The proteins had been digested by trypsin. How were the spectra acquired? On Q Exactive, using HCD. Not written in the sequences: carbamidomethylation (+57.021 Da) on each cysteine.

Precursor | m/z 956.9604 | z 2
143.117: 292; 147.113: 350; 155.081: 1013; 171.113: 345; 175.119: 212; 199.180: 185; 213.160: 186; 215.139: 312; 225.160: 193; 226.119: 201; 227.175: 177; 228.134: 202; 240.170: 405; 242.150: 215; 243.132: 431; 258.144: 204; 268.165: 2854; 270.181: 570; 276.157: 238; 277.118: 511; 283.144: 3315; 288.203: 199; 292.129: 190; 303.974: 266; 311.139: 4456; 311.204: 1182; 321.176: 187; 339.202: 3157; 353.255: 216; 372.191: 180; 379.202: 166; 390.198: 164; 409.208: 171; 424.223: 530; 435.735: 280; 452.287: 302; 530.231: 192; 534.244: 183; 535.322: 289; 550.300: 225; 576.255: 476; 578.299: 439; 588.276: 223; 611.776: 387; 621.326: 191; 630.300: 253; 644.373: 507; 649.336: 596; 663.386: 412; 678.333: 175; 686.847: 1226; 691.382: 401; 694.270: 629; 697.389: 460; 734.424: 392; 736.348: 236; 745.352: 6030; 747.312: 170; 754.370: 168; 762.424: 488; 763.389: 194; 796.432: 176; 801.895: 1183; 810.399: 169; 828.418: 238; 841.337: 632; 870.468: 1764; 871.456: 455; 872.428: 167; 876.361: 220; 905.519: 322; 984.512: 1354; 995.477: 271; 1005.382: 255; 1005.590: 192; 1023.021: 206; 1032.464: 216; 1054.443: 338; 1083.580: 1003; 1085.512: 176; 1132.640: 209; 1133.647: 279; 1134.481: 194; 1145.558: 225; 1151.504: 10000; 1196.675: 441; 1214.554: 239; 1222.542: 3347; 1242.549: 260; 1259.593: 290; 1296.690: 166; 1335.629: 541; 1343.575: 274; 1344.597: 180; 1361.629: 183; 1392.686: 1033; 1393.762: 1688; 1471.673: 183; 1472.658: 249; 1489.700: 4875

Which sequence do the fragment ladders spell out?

Precursor at m/z 956.9604 and 2+, hence neutral mass 1911.906 Da.

For the y series, read from the C-terminus and start from water plus a proton (19.018):
y1 147.113: +128.095 = K
y2 276.157: +129.044 = E
y4 534.244: +258.087 = maybe E + E
y5 694.270: +160.026 = C(+57.02)
y6 841.337: +147.067 = F
y8 1054.443: +213.106 = a gap consistent with G + R, or N + V
y9 1151.504: +97.061 = P
y10 1222.542: +71.038 = A
y11 1335.629: +113.087 = L/I
y13 1489.700: +154.071 = a gap consistent with G + P
From the final y ion to the full peptide (MH+): 423.21 = residues not identified by this step

b series, N-terminal end first, starting from the mass of a proton (1.007):
b2 311.139: +310.132 = a gap consistent with F + Y
b3 424.223: +113.084 = L/I
b5 578.299: +154.076 = a gap consistent with G + P
b6 691.382: +113.083 = L/I
b7 762.424: +71.042 = A

Putting the steps together: [310.132 Da]L[154.076 Da]LAP[213.106 Da]FC[258.087 Da]EK. This is not a full sequence. Any L could be I.

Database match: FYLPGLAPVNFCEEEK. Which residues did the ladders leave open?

The gap of 310.132 is FY, calculated 310.132.
The gap of 154.076 is PG, calculated 154.074.
The gap of 213.106 is VN, calculated 213.111.
The gap of 258.087 is EE, calculated 258.085.
The peptide's calculated mass is 1911.908 Da.

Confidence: almost certain, 99%
Fragment matches: y9 1151.504; y13++ 745.352; y13 1489.700; b2 311.139; y10 1222.542; a2 283.144; internal PGLA 339.202; internal LPG 268.165; y14++ 801.895; internal PG 155.081; y6 841.337; y5 694.270; y11 1335.629; b3 424.223; b7 762.424; y9++ 576.255; b5 578.299; a6 663.386; b6 691.382; a7 734.424; y10++ 611.776; y1 147.113; internal GL 171.113; y8 1054.443; internal GL-CO 143.117; internal PGLAPV 535.322; y2 276.157; y13-H2O++ 736.348; a5 550.300; internal GLA 242.150; y2-H2O 258.144; y9-NH3 1134.481; y4 534.244; internal PVNFCE 747.312